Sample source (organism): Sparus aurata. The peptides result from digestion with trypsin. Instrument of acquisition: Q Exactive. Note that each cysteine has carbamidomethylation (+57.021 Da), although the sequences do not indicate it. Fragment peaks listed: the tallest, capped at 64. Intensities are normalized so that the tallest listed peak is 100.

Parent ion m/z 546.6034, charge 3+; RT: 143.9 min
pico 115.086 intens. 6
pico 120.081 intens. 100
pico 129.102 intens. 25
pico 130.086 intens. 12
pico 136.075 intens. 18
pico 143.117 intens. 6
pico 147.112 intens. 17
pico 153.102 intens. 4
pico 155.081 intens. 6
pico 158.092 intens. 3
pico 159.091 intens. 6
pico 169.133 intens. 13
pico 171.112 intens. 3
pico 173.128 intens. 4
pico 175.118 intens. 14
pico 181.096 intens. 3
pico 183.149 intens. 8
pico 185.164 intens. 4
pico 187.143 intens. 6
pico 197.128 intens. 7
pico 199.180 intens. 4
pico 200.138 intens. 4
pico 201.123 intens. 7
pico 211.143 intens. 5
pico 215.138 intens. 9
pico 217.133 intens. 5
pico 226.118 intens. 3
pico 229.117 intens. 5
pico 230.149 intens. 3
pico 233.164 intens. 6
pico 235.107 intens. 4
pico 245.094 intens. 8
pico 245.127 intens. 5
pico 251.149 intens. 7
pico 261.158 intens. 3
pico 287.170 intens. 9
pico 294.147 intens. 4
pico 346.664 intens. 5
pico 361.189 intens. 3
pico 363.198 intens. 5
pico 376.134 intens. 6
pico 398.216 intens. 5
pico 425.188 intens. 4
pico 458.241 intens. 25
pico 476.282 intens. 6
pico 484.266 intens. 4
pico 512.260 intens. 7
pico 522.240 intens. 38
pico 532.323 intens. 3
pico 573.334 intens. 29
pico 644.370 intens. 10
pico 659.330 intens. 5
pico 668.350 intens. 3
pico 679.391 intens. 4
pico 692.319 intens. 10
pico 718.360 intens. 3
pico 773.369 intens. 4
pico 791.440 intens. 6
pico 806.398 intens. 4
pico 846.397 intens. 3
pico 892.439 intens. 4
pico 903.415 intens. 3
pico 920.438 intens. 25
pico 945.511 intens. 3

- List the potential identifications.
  {"FGGLHFFNPVPMM(+15.99)K": "90%", "FGGLHFFNPVPM(+15.99)MK": "5%"}

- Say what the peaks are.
  147.112  y1
294.147  y2
425.188  y3
522.240  y4
718.360  y6
512.260  b5
659.330  b6
806.398  b7
920.438  b8
129.102  y1-H2O
130.086  y1-NH3
230.149  y2-CH4SO
361.189  y3-CH4SO
458.241  y4-CH4SO
903.415  b8-NH3
484.266  a5
892.439  a8
376.134  internal PMM(+15.99)
398.216  internal LHF
120.081  imm(F)

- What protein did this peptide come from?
  3-hydroxyacyl-CoA dehydrogenase (HADH, A0A671WSK9), residues 161 to 174.

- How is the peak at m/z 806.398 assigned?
  The peak at m/z 806.398 belongs to b7, i.e. the first 7 residues (FGGLHFF), charge 1+.